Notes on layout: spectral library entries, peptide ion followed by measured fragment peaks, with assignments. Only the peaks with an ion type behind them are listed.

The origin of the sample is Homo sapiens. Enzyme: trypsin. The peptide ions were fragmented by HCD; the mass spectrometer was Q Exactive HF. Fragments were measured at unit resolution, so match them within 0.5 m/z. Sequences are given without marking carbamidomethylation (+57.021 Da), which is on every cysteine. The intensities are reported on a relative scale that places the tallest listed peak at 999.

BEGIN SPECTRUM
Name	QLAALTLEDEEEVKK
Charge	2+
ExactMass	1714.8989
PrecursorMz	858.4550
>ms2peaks
'129.15' '999' = y1-H2O; '147.18' '423' = y1; '214.23' '831' = a2
'242.22' '586' = b2; '313.19' '646' = b3; '366.21' '428' = b4-H2O
'384.08' '337' = b4; '503.27' '430' = y4; '632.25' '346' = y5
'1219.55' '425' = y10
END SPECTRUM
Est. probability: 0.99